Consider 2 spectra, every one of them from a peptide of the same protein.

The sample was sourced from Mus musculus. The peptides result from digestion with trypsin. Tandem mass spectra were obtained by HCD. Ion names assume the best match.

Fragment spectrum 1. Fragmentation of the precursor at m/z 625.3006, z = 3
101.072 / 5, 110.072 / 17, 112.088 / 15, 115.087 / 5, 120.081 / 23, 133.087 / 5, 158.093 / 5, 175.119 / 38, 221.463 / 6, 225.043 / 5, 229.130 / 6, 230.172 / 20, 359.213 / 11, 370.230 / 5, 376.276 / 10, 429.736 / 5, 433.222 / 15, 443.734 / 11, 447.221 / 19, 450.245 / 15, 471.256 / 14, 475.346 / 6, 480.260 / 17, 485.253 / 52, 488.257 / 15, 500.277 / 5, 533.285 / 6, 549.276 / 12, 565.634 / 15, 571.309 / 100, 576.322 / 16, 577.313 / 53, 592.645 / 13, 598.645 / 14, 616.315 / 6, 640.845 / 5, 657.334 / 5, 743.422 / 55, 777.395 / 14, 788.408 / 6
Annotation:
mz,ion
175.119,y1 +R
450.245,y3 +FQ
359.213,b1 +(tmt)-E
488.257,b2 +E
616.315,b3 +Q
443.734,b5++ +NR
158.093,y1-NH3
433.222,y3-NH3
533.285,y4-CH4SO
743.422,y6-CH4SO
485.253,b6-H3PO4++
592.645,precursor-H3PO4+++
101.072,imm Q
112.088,imm R-NH3
120.081,imm F
230.172,cleaved tag
Top candidate: (tmt)-EEQNRT(ph)PLM(ox)FQR (confidence 0.99)

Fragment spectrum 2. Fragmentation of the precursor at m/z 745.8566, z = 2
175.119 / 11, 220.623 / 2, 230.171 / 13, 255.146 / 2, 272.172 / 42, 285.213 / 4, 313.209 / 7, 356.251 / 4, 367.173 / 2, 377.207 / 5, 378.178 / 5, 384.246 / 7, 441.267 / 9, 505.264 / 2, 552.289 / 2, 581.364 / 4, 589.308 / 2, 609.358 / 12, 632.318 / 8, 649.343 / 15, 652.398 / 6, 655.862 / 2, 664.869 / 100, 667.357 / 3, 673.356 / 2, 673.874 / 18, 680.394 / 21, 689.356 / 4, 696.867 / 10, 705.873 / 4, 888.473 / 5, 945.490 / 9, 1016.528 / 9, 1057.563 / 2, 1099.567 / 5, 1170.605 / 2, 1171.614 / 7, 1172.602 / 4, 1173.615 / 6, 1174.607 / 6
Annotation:
mz,ion
175.119,y1 +R
272.172,y2 +P
377.207,b1 +(tmt)-M(ox)
505.264,b3 +AG
673.356,b5 +PA
255.146,y2-NH3
552.289,y6-H3PO4
649.343,y7-H3PO4
888.473,y10-H3PO4
945.490,y11-H3PO4
1016.528,y12-H3PO4
384.246,b2-CH4SO
441.267,b3-CH4SO
609.358,b5-CH4SO
680.394,b6-CH4SO
696.867,precursor-H3PO4++
230.171,cleaved tag
Top candidate: (tmt)-M(ox)AGPAAPPGGS(ph)PR (confidence 0.99)

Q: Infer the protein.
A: Voltage-dependent P/Q-type calcium channel subunit alpha-1A (Cacna1a, P97445).